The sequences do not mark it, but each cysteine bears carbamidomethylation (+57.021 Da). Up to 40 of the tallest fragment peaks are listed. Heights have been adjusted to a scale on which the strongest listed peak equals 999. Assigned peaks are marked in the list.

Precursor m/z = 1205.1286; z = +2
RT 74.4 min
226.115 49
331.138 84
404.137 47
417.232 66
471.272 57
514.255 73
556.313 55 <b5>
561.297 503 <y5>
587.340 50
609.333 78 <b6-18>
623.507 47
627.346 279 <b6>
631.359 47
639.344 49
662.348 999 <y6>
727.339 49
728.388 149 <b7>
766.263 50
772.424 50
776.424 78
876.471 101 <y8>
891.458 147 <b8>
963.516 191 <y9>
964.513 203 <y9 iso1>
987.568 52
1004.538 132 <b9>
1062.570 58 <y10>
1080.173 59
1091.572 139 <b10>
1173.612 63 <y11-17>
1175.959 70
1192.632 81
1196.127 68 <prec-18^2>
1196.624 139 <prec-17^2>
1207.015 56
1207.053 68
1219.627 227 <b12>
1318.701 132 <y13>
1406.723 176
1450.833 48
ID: SQNILATYLSGAQVSTITPTSTR (99%)
Modified residues: none; Cleavages seen: 12 of 22; Protein match: Prolow-density lipoprotein receptor-related protein 1 (LRP1, Q07954); Position in protein: 206-228; Organism: Homo sapiens; Neutral mass: 2408.243 Da

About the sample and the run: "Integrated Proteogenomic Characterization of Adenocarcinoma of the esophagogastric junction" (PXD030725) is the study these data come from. Sample: Homo sapiens. Conditions of this sample: material: esophagogastric junction tissue. Digestion of the proteins employed trypsin. What were the spectra measured on? autoflex.